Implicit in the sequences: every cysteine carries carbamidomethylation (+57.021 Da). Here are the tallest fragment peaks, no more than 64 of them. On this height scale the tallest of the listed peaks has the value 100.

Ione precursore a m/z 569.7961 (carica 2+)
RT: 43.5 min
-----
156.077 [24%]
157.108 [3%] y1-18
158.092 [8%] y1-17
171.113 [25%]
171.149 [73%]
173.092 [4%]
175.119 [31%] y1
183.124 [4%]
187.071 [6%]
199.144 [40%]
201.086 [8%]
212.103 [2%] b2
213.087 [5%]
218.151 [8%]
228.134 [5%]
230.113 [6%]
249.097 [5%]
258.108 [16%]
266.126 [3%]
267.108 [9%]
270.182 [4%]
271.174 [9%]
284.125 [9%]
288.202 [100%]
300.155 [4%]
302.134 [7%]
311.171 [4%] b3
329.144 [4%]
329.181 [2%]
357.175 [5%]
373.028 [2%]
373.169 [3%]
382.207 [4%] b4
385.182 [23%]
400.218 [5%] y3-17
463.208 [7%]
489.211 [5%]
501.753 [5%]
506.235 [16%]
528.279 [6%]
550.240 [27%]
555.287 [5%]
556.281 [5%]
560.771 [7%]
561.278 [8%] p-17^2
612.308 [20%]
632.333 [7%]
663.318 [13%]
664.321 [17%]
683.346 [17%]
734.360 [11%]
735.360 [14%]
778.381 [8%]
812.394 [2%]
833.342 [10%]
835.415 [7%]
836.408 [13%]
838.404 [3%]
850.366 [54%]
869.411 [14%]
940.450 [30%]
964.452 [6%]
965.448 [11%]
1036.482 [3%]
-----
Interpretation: NPVAQPDLER
Certainty: good, 90%
Precursor error: -0.2 ppm
Share of listed intensity explained: 8%
Bond coverage: 4 of 9
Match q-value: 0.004
Order taken from the database: N1-P2, Q5-E9

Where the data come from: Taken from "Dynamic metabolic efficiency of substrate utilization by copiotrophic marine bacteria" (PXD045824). The study covers Alteromonas macleodii and Ruegeria pomeroyi DSS-3. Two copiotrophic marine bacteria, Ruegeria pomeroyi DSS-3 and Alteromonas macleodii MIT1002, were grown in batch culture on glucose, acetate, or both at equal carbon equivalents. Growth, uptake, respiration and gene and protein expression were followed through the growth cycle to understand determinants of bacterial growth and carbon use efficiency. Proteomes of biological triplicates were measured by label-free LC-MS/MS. Sample details: strain: DSS-3; material: cells; medium: acetate. Peptides were produced with trypsin as the protease. MS used: Orbitrap Fusion.